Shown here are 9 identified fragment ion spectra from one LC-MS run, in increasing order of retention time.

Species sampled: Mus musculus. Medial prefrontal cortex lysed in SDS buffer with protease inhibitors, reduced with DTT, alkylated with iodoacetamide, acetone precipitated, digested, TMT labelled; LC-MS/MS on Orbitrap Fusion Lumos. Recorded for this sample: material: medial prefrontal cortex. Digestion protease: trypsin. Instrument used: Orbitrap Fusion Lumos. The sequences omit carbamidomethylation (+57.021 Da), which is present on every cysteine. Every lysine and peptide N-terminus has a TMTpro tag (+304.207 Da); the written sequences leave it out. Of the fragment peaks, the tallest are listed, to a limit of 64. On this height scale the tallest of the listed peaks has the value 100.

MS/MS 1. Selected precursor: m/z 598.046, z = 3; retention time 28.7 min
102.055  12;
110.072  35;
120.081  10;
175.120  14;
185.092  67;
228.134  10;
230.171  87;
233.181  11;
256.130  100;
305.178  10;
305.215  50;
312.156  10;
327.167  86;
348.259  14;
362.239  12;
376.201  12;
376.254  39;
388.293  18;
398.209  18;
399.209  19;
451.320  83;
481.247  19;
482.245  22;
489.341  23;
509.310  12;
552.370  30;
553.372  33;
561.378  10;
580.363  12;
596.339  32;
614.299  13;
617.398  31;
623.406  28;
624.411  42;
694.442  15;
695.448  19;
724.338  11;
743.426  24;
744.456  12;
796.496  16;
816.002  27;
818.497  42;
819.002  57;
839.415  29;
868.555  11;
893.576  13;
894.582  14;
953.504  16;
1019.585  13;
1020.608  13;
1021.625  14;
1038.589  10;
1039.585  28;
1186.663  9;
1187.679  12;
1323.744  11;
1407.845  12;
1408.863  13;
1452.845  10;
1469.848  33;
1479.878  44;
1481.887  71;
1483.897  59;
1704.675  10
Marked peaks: {"102.055": "imm E", "305.215": "whole tag", "348.259": "a1", "376.254": "b1", "451.320": "y1", "489.341": "b2", "580.363": "y2", "617.398": "b3", "743.426": "y3"}
Call: ALQKYEK
Estimated confidence: 0.90
Not ruled out: nothing close
Source protein: T-complex protein 1 subunit epsilon (Cct5, P80316) | Residues the ladder does not order: none

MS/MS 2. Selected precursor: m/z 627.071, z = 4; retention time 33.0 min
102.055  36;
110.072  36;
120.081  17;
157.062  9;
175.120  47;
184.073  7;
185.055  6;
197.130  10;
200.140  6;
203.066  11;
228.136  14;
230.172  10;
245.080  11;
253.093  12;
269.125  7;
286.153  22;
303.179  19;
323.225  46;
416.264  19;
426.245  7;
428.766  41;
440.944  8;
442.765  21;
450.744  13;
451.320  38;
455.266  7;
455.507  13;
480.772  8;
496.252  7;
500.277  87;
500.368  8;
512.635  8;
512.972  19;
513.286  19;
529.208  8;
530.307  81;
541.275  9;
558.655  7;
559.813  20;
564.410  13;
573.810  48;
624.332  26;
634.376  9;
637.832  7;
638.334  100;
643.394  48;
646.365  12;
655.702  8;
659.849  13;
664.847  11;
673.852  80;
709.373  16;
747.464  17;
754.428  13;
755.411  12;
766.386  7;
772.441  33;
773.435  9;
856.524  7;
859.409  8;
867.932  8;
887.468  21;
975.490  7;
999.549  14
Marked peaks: {"102.055": "imm E", "110.072": "imm H", "120.081": "imm F", "175.120": "y1", "185.055": "SD-H2O internal", "200.140": "LN-CO internal", "203.066": "SD internal", "228.136": "LN internal", "245.080": "DE internal", "253.093": "HD internal", "286.153": "y2-NH3", "303.179": "y2", "416.264": "y3", "442.765": "b5^2", "500.277": "b6^2", "513.286": "y4-NH3", "529.208": "HDFE internal", "530.307": "y4", "573.810": "b7^2", "634.376": "b3", "638.334": "b8^2", "643.394": "y5", "664.847": "b9-H2O^2", "673.852": "b9^2", "709.373": "b10^2", "747.464": "b4", "754.428": "y6-H2O", "755.411": "y6-NH3", "772.441": "y6", "887.468": "y7", "999.549": "b6"}
Call: VETLHDFEAANSDELNLQR
Estimated confidence: 0.99
Not ruled out: nothing close
Residues the ladder does not order: V1-T3, N11-S12

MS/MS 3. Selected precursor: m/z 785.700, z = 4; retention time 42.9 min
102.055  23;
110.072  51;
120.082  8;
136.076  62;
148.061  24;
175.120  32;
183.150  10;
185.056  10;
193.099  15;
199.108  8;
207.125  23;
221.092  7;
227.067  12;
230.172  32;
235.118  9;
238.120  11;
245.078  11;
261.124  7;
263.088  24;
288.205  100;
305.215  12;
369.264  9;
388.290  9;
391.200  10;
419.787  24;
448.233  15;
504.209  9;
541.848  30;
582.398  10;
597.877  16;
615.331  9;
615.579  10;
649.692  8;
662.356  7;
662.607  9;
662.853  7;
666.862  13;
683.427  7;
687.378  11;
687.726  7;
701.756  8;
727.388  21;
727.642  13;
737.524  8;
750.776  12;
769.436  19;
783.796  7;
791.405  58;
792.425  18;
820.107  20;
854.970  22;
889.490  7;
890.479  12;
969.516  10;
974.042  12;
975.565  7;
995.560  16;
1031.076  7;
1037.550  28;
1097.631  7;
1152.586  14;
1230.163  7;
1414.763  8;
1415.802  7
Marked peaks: {"102.055": "imm E", "120.082": "imm F", "136.076": "imm Y", "175.120": "y1", "288.205": "y2", "305.215": "whole tag", "369.264": "b1^2", "504.209": "PYQD internal", "597.877": "b5^2", "701.756": "b10^3", "737.524": "b1", "750.776": "b11^3", "783.796": "b12^3", "791.405": "y6", "890.479": "y7", "1037.550": "y8", "1152.586": "y9"}
Call: KINETFVDKDFVPYQDIR
Estimated confidence: 0.90
Not ruled out: nothing close
Source protein: Peptidyl-prolyl cis-trans isomerase-like 4 (Ppil4, Q9CXG3) | Residues the ladder does not order: I2-T5, F6-K9, P13-D16

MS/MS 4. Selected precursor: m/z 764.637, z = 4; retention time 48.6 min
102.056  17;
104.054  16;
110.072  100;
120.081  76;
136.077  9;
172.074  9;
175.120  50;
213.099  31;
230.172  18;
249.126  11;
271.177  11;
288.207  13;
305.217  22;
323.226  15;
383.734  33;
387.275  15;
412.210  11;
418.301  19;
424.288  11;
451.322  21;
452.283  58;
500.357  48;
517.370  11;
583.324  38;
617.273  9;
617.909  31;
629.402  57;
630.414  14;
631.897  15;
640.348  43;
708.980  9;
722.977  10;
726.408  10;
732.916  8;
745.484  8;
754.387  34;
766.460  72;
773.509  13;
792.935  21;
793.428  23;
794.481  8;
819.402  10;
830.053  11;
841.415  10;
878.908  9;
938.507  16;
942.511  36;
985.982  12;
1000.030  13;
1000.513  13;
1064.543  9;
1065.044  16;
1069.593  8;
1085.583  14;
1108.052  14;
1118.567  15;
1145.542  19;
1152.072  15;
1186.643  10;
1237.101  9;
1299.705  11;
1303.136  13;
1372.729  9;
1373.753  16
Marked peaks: {"102.056": "imm E", "104.054": "imm M", "110.072": "imm H", "120.081": "imm F", "172.074": "GN internal", "175.120": "y1", "249.126": "TF internal", "271.177": "y2-NH3", "288.207": "y2", "305.217": "whole tag", "383.734": "y6^2", "387.275": "y3", "424.288": "a1", "452.283": "b1", "500.357": "y4", "583.324": "b2", "629.402": "y5", "640.348": "b3", "754.387": "b4", "766.460": "y6", "792.935": "y13^2", "841.415": "b5", "878.908": "b13^2", "938.507": "y8", "942.511": "y16^2", "985.982": "b15^2", "1000.030": "y17^2", "1064.543": "y18^2", "1065.044": "y18^2 13C", "1085.583": "y9", "1108.052": "y19^2", "1145.542": "b18^2", "1186.643": "y10", "1237.101": "y22^2", "1299.705": "y11"}
Call: FMGNSSEDALDRELTFGDHELVIR
Estimated confidence: 0.99
Not ruled out: nothing close
Source protein: Sodium/hydrogen exchanger 6 (Slc9a6, A1L3P4) | Residues the ladder does not order: A9-D11, R12-E13, G17-D18

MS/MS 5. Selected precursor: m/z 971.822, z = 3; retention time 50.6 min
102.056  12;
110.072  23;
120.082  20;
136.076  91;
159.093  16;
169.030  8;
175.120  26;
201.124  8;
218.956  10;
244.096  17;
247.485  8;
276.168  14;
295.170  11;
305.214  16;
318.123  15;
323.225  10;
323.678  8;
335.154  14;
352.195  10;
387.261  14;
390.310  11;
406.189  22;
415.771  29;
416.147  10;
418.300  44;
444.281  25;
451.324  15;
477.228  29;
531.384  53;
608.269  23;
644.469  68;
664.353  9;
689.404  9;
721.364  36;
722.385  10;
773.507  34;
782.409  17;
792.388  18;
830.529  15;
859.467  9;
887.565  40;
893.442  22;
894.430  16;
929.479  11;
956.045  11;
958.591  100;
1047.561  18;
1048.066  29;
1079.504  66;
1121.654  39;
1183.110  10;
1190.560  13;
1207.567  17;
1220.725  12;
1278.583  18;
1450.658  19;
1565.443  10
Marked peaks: {"102.056": "imm E", "136.076": "imm Y", "175.120": "y1", "244.096": "NE internal", "305.214": "whole tag", "318.123": "y2-NH3", "335.154": "y2", "390.310": "a1", "406.189": "y3", "418.300": "b1", "477.228": "y4", "531.384": "b2", "608.269": "y5", "644.469": "b3", "773.507": "b4", "792.388": "y7", "830.529": "b5", "887.565": "b6", "893.442": "y8", "958.591": "b7", "1079.504": "y10", "1121.654": "b8", "1207.567": "y11", "1220.725": "b9", "1278.583": "y12", "1450.658": "y14"}
Call: LLLEGGAYVNEGDAQGETALMAACR
Estimated confidence: 0.99
Not ruled out: nothing close
Source protein: Ankyrin repeat domain 34A (Ankrd34a, B2RW11) | Residues the ladder does not order: N10-E11, G12-D13, G16-E17, A19-L20

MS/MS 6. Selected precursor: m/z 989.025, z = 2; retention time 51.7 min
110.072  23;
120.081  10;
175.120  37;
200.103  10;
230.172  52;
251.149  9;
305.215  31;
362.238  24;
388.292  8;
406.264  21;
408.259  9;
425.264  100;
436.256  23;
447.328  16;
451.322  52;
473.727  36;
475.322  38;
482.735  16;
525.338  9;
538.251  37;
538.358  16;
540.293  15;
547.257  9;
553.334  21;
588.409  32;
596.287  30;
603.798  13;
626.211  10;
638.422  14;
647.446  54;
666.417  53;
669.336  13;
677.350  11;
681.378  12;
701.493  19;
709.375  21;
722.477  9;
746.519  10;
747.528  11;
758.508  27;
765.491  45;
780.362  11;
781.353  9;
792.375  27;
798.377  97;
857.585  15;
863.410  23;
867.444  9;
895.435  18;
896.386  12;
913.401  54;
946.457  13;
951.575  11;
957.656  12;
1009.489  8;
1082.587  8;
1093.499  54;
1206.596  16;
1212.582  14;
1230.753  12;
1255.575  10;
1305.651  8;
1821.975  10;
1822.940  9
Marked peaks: {"305.215": "whole tag", "408.259": "a1", "436.256": "b1", "451.322": "y1", "538.358": "y2", "596.287": "b2", "681.378": "a3", "709.375": "b3", "722.477": "y4", "895.435": "b4", "1009.489": "b5", "1082.587": "y7", "1255.575": "b7"}
Call: MCLWNMDAISK
Estimated confidence: 0.90
Not ruled out: nothing close
Source protein: Hsp90 co-chaperone Cdc37-like 1 (Cdc37l1, Q9CZP7) | Residues the ladder does not order: M6-D7, A8-I9

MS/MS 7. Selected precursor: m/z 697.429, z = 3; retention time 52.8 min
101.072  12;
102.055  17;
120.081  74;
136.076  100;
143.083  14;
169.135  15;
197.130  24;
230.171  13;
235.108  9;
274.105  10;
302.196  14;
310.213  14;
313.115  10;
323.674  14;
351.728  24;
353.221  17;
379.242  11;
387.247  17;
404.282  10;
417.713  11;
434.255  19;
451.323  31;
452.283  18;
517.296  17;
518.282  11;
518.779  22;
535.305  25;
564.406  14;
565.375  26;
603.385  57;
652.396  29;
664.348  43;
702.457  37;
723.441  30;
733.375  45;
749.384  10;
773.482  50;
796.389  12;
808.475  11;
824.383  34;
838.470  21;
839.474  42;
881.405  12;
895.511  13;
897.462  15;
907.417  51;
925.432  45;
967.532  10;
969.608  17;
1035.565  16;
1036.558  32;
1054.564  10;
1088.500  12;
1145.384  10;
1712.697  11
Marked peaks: {"101.072": "imm Q", "102.055": "imm E", "451.323": "y1", "564.406": "y2", "603.385": "b3", "702.457": "b4", "773.482": "b5", "808.475": "y4", "895.511": "y5", "969.608": "b7"}
Call: GLQVAPVLLSDELK
Estimated confidence: 0.99
Not ruled out: nothing close
Source protein: Diphosphomevalonate decarboxylase (Mvd, Q99JF5) | Residues the ladder does not order: G1-Q3, P6-V7, D11-E12

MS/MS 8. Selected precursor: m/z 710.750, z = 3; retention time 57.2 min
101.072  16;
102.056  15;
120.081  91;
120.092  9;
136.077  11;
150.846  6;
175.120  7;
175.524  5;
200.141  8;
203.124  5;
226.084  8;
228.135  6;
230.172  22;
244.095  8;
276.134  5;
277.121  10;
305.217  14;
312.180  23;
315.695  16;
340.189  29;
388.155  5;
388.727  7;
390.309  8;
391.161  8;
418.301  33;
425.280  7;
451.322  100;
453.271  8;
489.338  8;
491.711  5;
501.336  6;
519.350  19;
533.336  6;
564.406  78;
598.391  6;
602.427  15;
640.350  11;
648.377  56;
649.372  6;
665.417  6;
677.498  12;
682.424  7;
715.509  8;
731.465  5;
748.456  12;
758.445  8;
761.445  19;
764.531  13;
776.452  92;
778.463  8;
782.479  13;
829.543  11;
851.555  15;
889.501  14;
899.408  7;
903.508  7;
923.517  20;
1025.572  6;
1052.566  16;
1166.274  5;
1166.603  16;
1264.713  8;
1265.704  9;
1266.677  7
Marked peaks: {"101.072": "imm Q", "102.056": "imm E", "120.081": "imm F", "200.141": "NL-CO internal", "226.084": "EN-H2O internal", "228.135": "NL internal", "244.095": "EN internal", "276.134": "QF internal", "277.121": "FE internal", "305.217": "whole tag", "390.309": "a1", "391.161": "FEN internal", "418.301": "b1", "451.322": "y1", "501.336": "b2-H2O", "519.350": "b2", "564.406": "y2", "677.498": "y3", "748.456": "a4", "758.445": "b4-H2O", "764.531": "y4", "776.452": "b4", "851.555": "y5", "923.517": "b5", "1052.566": "b6", "1166.603": "b7"}
Call: ITEQFENLSSILK
Estimated confidence: 0.99
Not ruled out: nothing close
Source protein: Sorting nexin-13 (Snx13, Q6PHS6) | Residues the ladder does not order: E3-Q4

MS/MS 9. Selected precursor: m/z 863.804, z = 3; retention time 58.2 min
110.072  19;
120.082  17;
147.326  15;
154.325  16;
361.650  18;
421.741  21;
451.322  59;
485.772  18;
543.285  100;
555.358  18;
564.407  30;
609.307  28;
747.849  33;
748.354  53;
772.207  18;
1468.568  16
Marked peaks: {"110.072": "imm H", "120.082": "imm F", "421.741": "b5^2", "451.322": "y1", "485.772": "b6^2", "543.285": "b7^2", "555.358": "b2", "564.407": "y2", "747.849": "b10^2", "748.354": "b10^2 13C"}
Call: IHATDQDMYDVLTFALK
Estimated confidence: 0.90
Not ruled out: nothing close
Source protein: Protocadherin Fat 3 (Fat3, Q8BNA6) | Residues the ladder does not order: I1-H2, A3-D5, M8-D10, V11-A15